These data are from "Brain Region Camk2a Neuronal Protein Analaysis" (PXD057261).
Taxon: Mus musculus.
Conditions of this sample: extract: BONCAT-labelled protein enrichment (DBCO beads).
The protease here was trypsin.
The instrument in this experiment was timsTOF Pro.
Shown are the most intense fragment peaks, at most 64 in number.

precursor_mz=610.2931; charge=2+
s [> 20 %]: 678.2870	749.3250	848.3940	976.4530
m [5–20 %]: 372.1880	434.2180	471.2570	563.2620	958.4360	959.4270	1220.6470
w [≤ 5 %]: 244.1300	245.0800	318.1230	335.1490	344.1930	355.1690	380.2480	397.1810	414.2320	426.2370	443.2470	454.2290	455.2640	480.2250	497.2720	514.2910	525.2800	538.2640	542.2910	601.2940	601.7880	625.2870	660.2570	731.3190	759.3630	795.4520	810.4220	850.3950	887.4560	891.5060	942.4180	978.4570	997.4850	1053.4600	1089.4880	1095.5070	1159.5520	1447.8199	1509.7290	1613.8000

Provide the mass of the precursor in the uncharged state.
That works out to 1218.572 Da: (m/z − 1.00728) × 2.

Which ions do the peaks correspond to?
335.15 y(2) +C[Carbamidomethyl]R, 434.22 y(3) +V, 563.26 y(4) +E, 678.29 y(5) +D, 749.33 y(6) +A, 848.39 y(7) +V, 976.45 y(8) +Q, 538.26 y(9)(2+) +V, 244.13 b(3) +SGV, 372.19 b(4) +Q, 471.26 b(5) +V, 542.29 b(6) +A, 318.12 y(2)-NH3, 731.32 y(6)-H2O, 958.44 y(8)-H2O, 959.43 y(8)-NH3, 454.23 b(5)-NH3, 344.19 a(4)

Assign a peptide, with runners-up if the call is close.
  SGVQVADEVC[Carbamidomethyl]R (99%)